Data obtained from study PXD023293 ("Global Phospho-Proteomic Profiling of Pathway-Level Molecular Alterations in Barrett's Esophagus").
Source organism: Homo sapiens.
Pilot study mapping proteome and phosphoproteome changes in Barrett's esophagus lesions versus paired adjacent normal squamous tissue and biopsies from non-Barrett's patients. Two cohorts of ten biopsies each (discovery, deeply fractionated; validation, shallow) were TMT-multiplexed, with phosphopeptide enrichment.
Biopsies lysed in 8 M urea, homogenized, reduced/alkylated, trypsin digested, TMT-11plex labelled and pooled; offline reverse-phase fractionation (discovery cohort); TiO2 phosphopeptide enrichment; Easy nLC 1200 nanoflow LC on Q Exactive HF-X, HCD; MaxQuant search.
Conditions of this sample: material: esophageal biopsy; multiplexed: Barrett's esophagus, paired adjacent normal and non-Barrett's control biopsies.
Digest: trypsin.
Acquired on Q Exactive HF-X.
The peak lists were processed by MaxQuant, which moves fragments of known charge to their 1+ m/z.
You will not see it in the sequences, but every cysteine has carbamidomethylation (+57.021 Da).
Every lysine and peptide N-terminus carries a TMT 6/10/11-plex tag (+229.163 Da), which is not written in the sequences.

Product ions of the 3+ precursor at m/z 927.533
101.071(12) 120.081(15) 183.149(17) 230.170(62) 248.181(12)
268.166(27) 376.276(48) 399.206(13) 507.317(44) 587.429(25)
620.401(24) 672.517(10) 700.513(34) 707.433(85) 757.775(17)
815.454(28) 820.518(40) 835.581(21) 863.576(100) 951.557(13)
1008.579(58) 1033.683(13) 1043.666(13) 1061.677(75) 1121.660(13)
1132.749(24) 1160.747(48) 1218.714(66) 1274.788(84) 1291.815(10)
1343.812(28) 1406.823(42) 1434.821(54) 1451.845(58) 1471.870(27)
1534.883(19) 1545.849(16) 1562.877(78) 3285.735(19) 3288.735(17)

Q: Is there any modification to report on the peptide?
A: None to report.

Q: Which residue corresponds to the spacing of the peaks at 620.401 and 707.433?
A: The gap comes to 87.032. The residue that fits is serine (S), residue mass 87.032.

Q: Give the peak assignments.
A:
101.071 → Q immonium
230.170 → whole tag
268.166 → int PLG
376.276 → y1
399.206 → int PLGM
507.317 → y2
587.429 → b1
620.401 → y3
672.517 → a2
700.513 → b2
707.433 → y4
820.518 → y5
835.581 → a3
863.576 → b3
951.557 → y6
1008.579 → y7
1033.683 → a5
1043.666 → b5-H2O
1061.677 → b5
1121.660 → y8
1132.749 → a6
1160.747 → b6
1218.714 → y9
1274.788 → b7
1406.823 → a8
1434.821 → b8
1534.883 → a9
1545.849 → b9-NH3
1562.877 → b9

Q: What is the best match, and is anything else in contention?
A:
1) KIYPTVNCQPLGMISLMK, almost certain, 99%

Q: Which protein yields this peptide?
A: Kininogen-1 (KNG1, P01042), residues 363 to 380.